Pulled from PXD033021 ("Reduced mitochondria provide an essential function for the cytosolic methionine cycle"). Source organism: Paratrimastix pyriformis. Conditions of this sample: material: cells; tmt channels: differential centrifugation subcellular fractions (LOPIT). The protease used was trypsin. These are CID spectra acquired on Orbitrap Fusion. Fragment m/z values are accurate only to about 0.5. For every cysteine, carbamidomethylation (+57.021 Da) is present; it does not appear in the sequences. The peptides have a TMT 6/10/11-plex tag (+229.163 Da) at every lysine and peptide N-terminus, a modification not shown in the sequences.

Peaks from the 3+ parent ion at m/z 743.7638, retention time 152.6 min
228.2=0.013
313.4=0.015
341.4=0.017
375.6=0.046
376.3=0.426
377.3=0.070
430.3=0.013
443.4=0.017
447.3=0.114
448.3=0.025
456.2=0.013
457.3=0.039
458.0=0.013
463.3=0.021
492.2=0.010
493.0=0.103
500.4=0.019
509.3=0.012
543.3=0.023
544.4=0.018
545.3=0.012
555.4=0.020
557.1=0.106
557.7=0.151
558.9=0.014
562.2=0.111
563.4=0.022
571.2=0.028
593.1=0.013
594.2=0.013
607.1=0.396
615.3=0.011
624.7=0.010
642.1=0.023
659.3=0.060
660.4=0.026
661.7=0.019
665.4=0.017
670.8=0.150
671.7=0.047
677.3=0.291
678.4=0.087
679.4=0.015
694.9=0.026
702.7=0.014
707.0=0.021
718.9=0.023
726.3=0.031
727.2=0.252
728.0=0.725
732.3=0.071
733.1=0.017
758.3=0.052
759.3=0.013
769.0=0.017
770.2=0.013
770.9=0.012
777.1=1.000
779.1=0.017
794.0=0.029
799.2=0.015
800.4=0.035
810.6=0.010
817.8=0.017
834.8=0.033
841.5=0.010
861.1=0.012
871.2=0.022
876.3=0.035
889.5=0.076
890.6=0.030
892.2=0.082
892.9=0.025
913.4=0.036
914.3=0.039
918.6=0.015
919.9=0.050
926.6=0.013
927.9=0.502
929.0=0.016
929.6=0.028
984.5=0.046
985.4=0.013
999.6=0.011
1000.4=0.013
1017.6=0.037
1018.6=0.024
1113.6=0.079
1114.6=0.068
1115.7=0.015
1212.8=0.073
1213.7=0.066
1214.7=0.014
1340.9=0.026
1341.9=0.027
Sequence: SILEQLAEVQLVDDAK, probability 99%
Elemental formula: C93[13C]8H171N21[15N]2O32; Mass error: +1.2 ppm; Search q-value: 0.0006; Source protein: Zinc-binding protein (PAPYR_12301, A0ABQ8U238); Residues: 154-169
Explained peaks:
y1: 376.3
y1 M+1: 377.3
y2: 447.3
y2 M+1: 448.3
b7 2+: 493.0
b3: 543.3
b8 2+: 557.7
y3: 562.2
y3 M+1: 563.4
b9 2+: 607.1
b10 2+: 670.8
y4: 677.3
y4 M+1: 678.4
b11 2+: 727.2
b12 2+: 777.1
b5: 800.4
y6: 889.5
y6 M+1: 890.6
b14 2+: 892.2
b6: 913.4
b15 2+: 927.9
b7: 984.5
b7 M+1: 985.4
y7: 1017.6
y7 M+1: 1018.6
b8: 1113.6
b8 M+1: 1114.6
b9: 1212.8
b9 M+1: 1213.7